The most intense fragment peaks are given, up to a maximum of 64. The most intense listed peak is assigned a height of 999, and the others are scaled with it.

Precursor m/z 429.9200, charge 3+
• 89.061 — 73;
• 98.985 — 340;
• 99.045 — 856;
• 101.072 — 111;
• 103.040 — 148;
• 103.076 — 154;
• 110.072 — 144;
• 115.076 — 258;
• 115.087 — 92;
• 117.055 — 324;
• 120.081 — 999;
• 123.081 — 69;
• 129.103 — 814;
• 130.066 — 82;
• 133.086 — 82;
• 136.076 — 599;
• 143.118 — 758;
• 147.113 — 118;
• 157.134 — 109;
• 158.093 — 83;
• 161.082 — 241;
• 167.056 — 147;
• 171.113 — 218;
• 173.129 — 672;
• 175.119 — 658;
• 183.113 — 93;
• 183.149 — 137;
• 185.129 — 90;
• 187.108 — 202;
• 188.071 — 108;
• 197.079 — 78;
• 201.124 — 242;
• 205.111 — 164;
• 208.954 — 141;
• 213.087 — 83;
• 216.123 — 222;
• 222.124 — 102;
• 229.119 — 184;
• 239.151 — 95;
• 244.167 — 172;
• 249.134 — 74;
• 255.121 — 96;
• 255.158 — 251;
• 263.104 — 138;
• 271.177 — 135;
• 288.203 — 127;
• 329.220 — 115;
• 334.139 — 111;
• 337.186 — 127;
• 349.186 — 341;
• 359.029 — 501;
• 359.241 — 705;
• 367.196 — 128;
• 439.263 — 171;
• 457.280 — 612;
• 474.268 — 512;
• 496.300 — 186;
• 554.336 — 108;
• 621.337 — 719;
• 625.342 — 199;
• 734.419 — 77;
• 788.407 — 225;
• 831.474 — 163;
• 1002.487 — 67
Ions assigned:
175.119	y1
288.203	y2
359.241	y3
474.268	y4
621.337	y5
734.419	y6
831.474	y7
201.124	b2
329.220	b3
457.280	b4
554.336	b5
158.093	y1-NH3
271.177	y2-NH3
183.113	b2-H2O
439.263	b4-H2O
173.129	a2
334.139	int(FDA)
101.072	immonium Q
120.081	immonium F
Possible sequences:
1. SLKQPLFDAIR: 99%
Calculated monoisotopic mass: 1286.7347 Da | Precursor mass error: +2.7 ppm | Explained intensity: 40% | Bonds covered: 9 of 10 | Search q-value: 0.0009 | From protein: Putative RsbT co-antagonist protein rsbRA (NITMOv2_2687, A0A0K2GE18) | Taxon: Nitrospira moscoviensis | Observed mass: 1286.738 Da

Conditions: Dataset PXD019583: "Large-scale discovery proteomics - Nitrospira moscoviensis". The sample derives from Nitrospira moscoviensis. Conditions of this sample: strain: M-1; genome: NZ_CP011801.1; material: cells; medium: NOB mineral salts medium with nitrite; setting: membrane bioreactor, steady state; extract: membrane protein fraction (DDM solubilised). Digestion: trypsin. Spectrometer: Q Exactive.